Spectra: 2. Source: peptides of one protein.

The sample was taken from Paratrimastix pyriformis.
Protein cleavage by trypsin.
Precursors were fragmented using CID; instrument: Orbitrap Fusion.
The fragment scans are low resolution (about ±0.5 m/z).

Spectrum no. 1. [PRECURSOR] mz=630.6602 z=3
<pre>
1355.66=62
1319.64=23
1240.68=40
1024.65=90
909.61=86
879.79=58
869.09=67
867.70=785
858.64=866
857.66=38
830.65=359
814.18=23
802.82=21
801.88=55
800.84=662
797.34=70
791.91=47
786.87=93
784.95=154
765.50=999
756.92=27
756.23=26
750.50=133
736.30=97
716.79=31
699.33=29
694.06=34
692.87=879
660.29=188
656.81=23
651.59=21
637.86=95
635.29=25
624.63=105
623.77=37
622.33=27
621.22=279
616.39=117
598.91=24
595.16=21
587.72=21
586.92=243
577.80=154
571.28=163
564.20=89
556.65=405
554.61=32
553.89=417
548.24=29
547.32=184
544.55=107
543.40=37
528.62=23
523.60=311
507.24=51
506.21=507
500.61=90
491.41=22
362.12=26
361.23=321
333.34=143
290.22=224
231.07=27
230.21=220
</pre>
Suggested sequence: (tmt)-MPLPEK(tmt)DDSEDR, probability 99%
Peak identities: {"y2": 290.22, "y4": 506.21, "y5": 621.22, "y6": 736.30, "y7 2+": 547.32, "y9": 1319.64, "y9 2+": 660.29, "y10 2+": 716.79, "y11 2+": 765.50, "b1": 361.23, "b3": 571.28, "b5": 797.34, "b6 2+": 577.80, "b7 2+": 635.29, "b8 2+": 692.87, "b10 2+": 800.84, "b11 2+": 858.64, "b10-H2O 2+": 791.91, "a1": 333.34, "a3": 543.40, "precursor-H2O 3+": 624.63, "b1 iso1": 362.12, "y4 iso1": 507.24, "y5 iso1": 622.33}

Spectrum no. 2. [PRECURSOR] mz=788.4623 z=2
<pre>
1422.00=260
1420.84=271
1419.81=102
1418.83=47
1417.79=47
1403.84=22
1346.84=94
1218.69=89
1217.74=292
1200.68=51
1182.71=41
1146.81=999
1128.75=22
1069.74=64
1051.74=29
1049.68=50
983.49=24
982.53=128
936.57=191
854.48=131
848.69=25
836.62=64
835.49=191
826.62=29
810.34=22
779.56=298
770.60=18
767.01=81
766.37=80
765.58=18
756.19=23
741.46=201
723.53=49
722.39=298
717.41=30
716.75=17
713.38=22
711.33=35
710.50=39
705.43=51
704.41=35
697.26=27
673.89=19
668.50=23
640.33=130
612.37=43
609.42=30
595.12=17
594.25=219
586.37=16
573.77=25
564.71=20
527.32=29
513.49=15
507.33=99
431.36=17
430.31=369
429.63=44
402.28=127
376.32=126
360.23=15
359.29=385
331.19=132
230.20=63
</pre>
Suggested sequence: (tmt)-EAPLTIQSMK(tmt), probability 99%
Peak identities: {"y1": 376.32, "y2": 507.33, "y3": 594.25, "y4": 722.39, "y5": 835.49, "y6": 936.57, "y7": 1049.68, "y8": 1146.81, "y8 2+": 573.77, "y9": 1217.74, "y9 2+": 609.42, "b1": 359.29, "b2": 430.31, "b3": 527.32, "b4": 640.33, "b5": 741.46, "b6": 854.48, "b7": 982.53, "b8": 1069.74, "y4-H2O": 704.41, "y4-NH3": 705.43, "y8-H2O": 1128.75, "b8-H2O": 1051.74, "b9-H2O": 1182.71, "a1": 331.19, "a2": 402.28, "a4": 612.37, "a5": 713.38, "a6": 826.62, "precursor-H2O 2+": 779.56, "b1 iso1": 360.23, "b2 iso1": 431.36, "y3 iso1": 595.12, "b7 iso1": 983.49, "y9 iso1": 1218.69}

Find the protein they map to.
Lupus La protein (PAPYR_6910, A0ABQ8UE43).

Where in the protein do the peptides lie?
MPLPEKDDSEDR (99-110), EAPLTIQSMK (178-187).

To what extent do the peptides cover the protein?
They cover 22 of 333 residues (7%).